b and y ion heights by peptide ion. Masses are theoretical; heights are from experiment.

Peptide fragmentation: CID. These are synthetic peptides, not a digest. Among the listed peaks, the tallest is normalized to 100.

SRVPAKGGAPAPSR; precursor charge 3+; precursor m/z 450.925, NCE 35
172.108[1] = b3(2+)
175.119[2] = y1
180.106[1] = y3(2+)
215.624[1] = y4(2+)
220.634[1] = b4(2+)
244.140[8] = b2
256.153[1] = b5(2+)
262.151[1] = y2
264.150[20] = y5(2+)
299.669[2] = y6(2+)
320.200[2] = b6(2+)
328.180[1] = y7(2+)
343.209[22] = b3
348.711[6] = b7(2+)
356.690[1] = y8(2+)
359.204[16] = y3
377.222[3] = b8(2+)
412.741[18] = b9(2+)
420.738[4] = y9(2+)
430.241[8] = y4
440.262[1] = b4
456.257[1] = y10(2+)
461.267[1] = b10(2+)
496.785[6] = b11(2+)
504.783[4] = y11(2+)
511.299[41] = b5
527.294[100] = y5
545.312[1] = b12(2+)
554.317[4] = y12(2+)
588.828[2] = b13(2+)
598.331[6] = y6
632.368[1] = y13(2+)
639.394[14] = b6
655.352[9] = y7
696.415[1] = b7
712.374[26] = y8
753.437[1] = b8
824.474[9] = b9
840.469[1] = y9
911.506[1] = y10
921.526[1] = b10
992.564[1] = b11
1008.559[1] = y11
1089.616[1] = b12

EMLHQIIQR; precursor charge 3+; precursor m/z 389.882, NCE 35
152.092[1] = y2(2+)
175.119[3] = y1
208.634[9] = y3(2+)
256.120[1] = b4(2+)
261.090[1] = b2
265.176[2] = y4(2+)
303.178[56] = y2
320.150[1] = b5(2+)
329.206[3] = y5(2+)
374.174[1] = b3
376.692[1] = b6(2+)
397.735[50] = y6(2+)
416.262[100] = y3
433.234[1] = b7(2+)
454.277[44] = y7(2+)
497.263[1] = b8(2+)
511.233[1] = b4
519.797[1] = y8(2+)
529.346[3] = y4
639.292[1] = b5
657.404[1] = y5
752.376[1] = b6
794.463[1] = y6

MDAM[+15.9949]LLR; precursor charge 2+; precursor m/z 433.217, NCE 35
175.119[23] = y1
247.075[40] = b2
288.203[25] = y2
310.183[12] = y5(2+)
318.112[14] = b3
367.697[2] = y6(2+)
401.287[83] = y3
465.147[11] = b4
548.323[24] = y4
578.231[10] = b5
619.360[100] = y5
691.315[16] = b6
734.387[77] = y6

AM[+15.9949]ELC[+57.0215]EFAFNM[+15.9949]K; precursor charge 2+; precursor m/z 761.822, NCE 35
219.080[4] = b2
294.148[9] = y2
348.122[19] = b3
387.186[1] = y6(2+)
408.191[53] = y3
461.206[25] = b4
531.723[1] = y8(2+)
555.260[72] = y4
588.265[1] = y9(2+)
621.237[14] = b5
626.297[69] = y5
652.786[4] = y10(2+)
726.304[10] = y11(2+)
750.280[19] = b6
773.365[38] = y6
897.348[35] = b7
902.408[42] = y7
968.385[47] = b8
1062.438[100] = y8
1115.454[49] = b9
1175.522[32] = y9
1229.497[8] = b10
1304.565[41] = y10
1376.532[8] = b11

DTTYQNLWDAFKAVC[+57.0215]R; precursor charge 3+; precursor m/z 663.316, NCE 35
217.082[3] = b2
217.613[1] = y3(2+)
317.179[2] = y5(2+)
318.130[2] = b3
335.150[1] = y2
390.713[2] = y6(2+)
426.231[4] = y7(2+)
434.218[1] = y3
481.193[4] = b4
483.745[11] = y8(2+)
505.255[4] = y4
576.785[18] = y9(2+)
609.251[5] = b5
633.327[7] = y10(2+)
633.350[7] = y5
690.348[60] = y11(2+)
723.294[1] = b6
742.346[1] = b12(2+)
754.377[91] = y12(2+)
777.865[1] = b13(2+)
780.419[1] = y6
827.399[1] = b14(2+)
835.909[92] = y13(2+)
836.378[92] = b7
851.456[2] = y7
886.433[100] = y14(2+)
907.414[1] = b15(2+)
966.483[1] = y8
1022.458[1] = b8
1137.485[1] = b9
1152.562[1] = y9
1208.522[1] = b10
1355.590[1] = b11
1379.689[1] = y11
1483.685[1] = b12
1554.722[1] = b13

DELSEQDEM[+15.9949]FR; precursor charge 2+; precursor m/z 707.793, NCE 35
245.077[30] = b2
322.187[17] = y2
358.161[30] = b3
421.179[1] = y6(2+)
445.193[17] = b4
469.223[22] = y3
485.700[2] = y7(2+)
529.216[7] = y8(2+)
574.235[12] = b5
585.758[96] = y9(2+)
598.265[23] = y4
650.280[9] = y10(2+)
702.294[1] = b6
713.292[10] = y5
817.321[12] = b7
841.351[63] = y6
946.364[9] = b8
970.393[48] = y7
1057.426[100] = y8
1093.399[15] = b9
1170.510[12] = y9
1240.467[10] = b10

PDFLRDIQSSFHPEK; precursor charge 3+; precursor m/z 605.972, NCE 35
187.108[1] = y3(2+)
213.087[12] = b2
276.155[3] = y2
315.174[2] = b5(2+)
329.171[2] = y5(2+)
360.155[7] = b3
372.687[49] = y6(2+)
373.208[49] = y3
416.203[11] = y7(2+)
429.229[9] = b7(2+)
473.239[10] = b4
480.233[6] = y8(2+)
493.259[46] = b8(2+)
510.267[9] = y4
536.775[12] = y9(2+)
580.291[7] = b10(2+)
594.288[46] = y10(2+)
629.341[5] = b5
657.336[11] = y5
672.339[10] = y11(2+)
722.354[49] = b12(2+)
728.881[10] = y12(2+)
744.367[26] = y6
770.881[6] = b13(2+)
802.415[100] = y13(2+)
831.400[62] = y7
835.402[37] = b14(2+)
857.452[14] = b7
859.928[67] = y14(2+)
959.458[8] = y8
985.510[7] = b8
1072.542[3] = y9
1159.574[1] = b10
1187.569[1] = y10
1306.643[4] = b11
1443.702[1] = b12

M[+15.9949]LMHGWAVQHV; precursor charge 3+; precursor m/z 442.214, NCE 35
241.640[6] = y4(2+)
255.145[5] = y2
261.127[6] = b2
265.117[2] = b4(2+)
277.158[2] = y5(2+)
293.627[1] = b5(2+)
370.198[100] = y6(2+)
383.204[10] = y3
386.667[14] = b6(2+)
392.167[3] = b3
398.709[13] = y7(2+)
422.186[17] = b7(2+)
467.238[7] = y8(2+)
471.720[5] = b8(2+)
482.272[21] = y4
529.226[4] = b4
532.758[48] = y9(2+)
535.749[2] = b9(2+)
553.309[24] = y5
586.248[17] = b5
589.300[13] = y10(2+)
604.279[18] = b10(2+)
739.389[1] = y6
772.327[3] = b6
796.410[2] = y7
843.364[4] = b7
942.432[1] = b8
1070.491[1] = b9

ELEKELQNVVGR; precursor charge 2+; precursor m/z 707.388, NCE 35
232.140[13] = y2
243.134[3] = b2
331.209[20] = y3
372.177[5] = b3
393.235[1] = y7(2+)
430.277[11] = y4
457.756[1] = y8(2+)
500.271[5] = b4
521.804[44] = y9(2+)
542.288[1] = b9(2+)
544.320[35] = y5
586.325[27] = y10(2+)
591.822[1] = b10(2+)
620.333[1] = b11(2+)
629.314[11] = b5
642.867[23] = y11(2+)
672.379[47] = y6
742.398[7] = b6
785.463[82] = y7
870.457[6] = b7
914.505[100] = y8
984.500[2] = b8
1042.600[21] = y9
1083.568[5] = b9
1171.643[10] = y10
1182.636[8] = b10
1239.658[3] = b11
1284.727[1] = y11

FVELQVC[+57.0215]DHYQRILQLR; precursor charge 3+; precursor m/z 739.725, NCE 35
247.144[5] = b2
288.203[1] = y2
321.719[1] = y5(2+)
376.187[7] = b3
399.769[1] = y6(2+)
416.262[1] = y3
463.798[2] = y7(2+)
489.271[3] = b4
529.346[2] = y4
545.330[5] = y8(2+)
613.859[29] = y9(2+)
617.329[4] = b5
642.430[3] = y5
646.292[5] = b10(2+)
671.373[6] = y10(2+)
710.322[3] = b11(2+)
716.398[4] = b6
751.388[24] = y11(2+)
788.372[1] = b12(2+)
798.531[1] = y6
800.922[41] = y12(2+)
844.914[1] = b13(2+)
864.952[48] = y13(2+)
876.428[1] = b7
901.456[1] = b14(2+)
921.494[39] = y14(2+)
926.589[1] = y7
965.486[2] = b15(2+)
986.015[100] = y15(2+)
991.455[2] = b8
1022.028[1] = b16(2+)
1089.653[1] = y8
1128.514[1] = b9
1226.712[1] = y9
1291.578[1] = b10
1688.821[1] = b13

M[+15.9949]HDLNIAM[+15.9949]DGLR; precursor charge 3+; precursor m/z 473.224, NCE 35
173.116[1] = y3(2+)
175.119[1] = y1
200.568[1] = b3(2+)
230.629[1] = y4(2+)
285.102[1] = b2
288.203[1] = y2
304.147[14] = y5(2+)
314.131[5] = b5(2+)
339.666[30] = y6(2+)
345.224[9] = y3
370.673[52] = b6(2+)
396.208[12] = y7(2+)
400.129[1] = b3
406.192[75] = b7(2+)
453.229[2] = y8(2+)
460.251[31] = y4
479.710[2] = b8(2+)
509.771[1] = y9(2+)
513.213[2] = b4
537.223[10] = b9(2+)
565.734[3] = b10(2+)
567.285[1] = y10(2+)
607.287[100] = y5
622.276[4] = b11(2+)
627.255[28] = b5
678.324[40] = y6
740.340[31] = b6
791.408[2] = y7
811.377[7] = b7
905.451[1] = y8
958.412[1] = b8
1130.460[1] = b10

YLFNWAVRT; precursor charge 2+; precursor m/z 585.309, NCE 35
223.640[1] = y4(2+)
276.167[39] = y2
277.155[42] = b2
375.235[25] = y3
424.223[10] = b3
446.272[47] = y4
447.235[22] = y7(2+)
503.777[4] = y8(2+)
525.780[81] = b8(2+)
538.266[8] = b4
632.352[30] = y5
724.345[16] = b5
746.394[42] = y6
795.382[8] = b6
893.463[100] = y7
894.451[45] = b7
1006.547[3] = y8
1050.552[3] = b8